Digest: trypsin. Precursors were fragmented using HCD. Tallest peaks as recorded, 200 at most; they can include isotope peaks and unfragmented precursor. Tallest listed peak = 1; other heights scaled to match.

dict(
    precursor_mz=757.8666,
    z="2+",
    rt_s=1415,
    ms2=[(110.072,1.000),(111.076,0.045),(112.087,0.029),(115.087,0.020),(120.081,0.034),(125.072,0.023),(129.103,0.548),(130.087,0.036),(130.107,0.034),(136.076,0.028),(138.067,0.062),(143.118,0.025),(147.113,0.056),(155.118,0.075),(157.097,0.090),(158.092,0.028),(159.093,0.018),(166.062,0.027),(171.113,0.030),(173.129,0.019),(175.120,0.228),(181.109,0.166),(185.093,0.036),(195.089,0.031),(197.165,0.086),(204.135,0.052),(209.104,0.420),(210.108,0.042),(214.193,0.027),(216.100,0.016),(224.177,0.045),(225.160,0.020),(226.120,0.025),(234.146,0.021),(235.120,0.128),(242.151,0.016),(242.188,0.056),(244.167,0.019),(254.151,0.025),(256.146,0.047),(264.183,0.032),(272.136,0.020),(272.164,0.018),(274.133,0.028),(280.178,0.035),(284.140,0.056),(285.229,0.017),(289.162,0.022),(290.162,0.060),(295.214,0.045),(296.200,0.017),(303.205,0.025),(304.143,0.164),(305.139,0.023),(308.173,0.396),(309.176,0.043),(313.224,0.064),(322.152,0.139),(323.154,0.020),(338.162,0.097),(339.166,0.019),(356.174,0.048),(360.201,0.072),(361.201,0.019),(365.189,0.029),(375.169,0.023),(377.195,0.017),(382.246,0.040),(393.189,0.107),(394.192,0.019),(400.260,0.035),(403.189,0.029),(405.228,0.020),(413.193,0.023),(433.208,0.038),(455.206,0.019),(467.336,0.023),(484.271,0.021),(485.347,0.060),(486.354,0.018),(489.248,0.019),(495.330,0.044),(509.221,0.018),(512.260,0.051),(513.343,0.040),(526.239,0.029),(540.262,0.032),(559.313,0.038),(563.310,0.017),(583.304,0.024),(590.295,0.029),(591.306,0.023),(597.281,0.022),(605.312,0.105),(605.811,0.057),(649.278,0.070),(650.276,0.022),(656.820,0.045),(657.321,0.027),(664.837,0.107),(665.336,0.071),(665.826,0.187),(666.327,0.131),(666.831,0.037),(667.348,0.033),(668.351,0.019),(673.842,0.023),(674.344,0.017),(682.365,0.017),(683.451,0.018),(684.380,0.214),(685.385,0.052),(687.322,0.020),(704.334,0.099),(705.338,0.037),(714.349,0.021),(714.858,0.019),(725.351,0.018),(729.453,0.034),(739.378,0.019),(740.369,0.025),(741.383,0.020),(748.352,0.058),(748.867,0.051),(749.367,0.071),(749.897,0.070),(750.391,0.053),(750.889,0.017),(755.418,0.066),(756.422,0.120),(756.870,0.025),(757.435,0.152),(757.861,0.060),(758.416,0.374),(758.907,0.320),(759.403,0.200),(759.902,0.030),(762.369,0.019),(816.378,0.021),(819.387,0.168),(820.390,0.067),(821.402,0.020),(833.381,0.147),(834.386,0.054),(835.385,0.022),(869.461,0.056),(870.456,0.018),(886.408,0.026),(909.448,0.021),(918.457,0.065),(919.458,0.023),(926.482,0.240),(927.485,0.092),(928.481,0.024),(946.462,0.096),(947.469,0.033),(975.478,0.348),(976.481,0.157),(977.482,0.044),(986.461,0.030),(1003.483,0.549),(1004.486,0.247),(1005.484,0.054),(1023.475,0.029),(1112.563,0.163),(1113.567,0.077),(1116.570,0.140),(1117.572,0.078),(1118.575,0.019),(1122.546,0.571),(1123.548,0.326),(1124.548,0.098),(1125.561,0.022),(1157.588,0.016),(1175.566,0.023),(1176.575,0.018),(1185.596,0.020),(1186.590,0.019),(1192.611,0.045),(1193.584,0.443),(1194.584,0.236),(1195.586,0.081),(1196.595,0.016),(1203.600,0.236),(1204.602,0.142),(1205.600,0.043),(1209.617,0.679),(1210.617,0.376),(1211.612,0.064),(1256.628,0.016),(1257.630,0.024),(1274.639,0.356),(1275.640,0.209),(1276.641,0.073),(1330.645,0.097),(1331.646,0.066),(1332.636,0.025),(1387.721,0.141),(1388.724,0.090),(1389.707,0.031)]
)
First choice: SPHAFGVAVSEEER (prob. 99%)
Modified residues: none
Formula: C65H99N19O23
Theoretical neutral mass: 1513.7161 Da
Matched intensity: 34%
Bonds covered: 11 of 13
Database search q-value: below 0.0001
Neutral mass: 1513.719 Da
Assignments:
ion	m/z
immonium H	110.072
immonium H isotope	111.076
immonium R-NH3	112.087
immonium F	120.081
a2	157.097
y1-NH3	158.092
y1	175.120
b2	185.093
b3-H2O	304.143
b3	322.152
b3 isotope	323.154
HAF internal	356.174
b4	393.189
b4 isotope	394.192
HAFG internal	413.193
y3	433.208
a5	512.260
b5	540.262
b6	597.281
y5	649.278
y5 isotope	650.276
y12-H2O 2+	656.820
y12-H2O 2+ isotope	657.321
y12 2+	665.826
y12 2+ isotope	666.327
y12 2+ 2nd isotope	666.831
y13 2+	714.349
y6	748.352
p-H2O 2+	748.867
p-H2O 2+ isotope	749.367
y7	819.387
y7 isotope	820.390
y8	918.457
y8 isotope	919.458
y9	975.478
y9 isotope	976.481
y9 2nd isotope	977.482
y10	1122.546
y10 isotope	1123.548
y10 2nd isotope	1124.548
y10 3rd isotope	1125.561
y11-H2O	1175.566
y11-H2O isotope	1176.575
y11	1193.584
y11 isotope	1194.584
y11 2nd isotope	1195.586
y11 3rd isotope	1196.595
y12	1330.645
y12 isotope	1331.646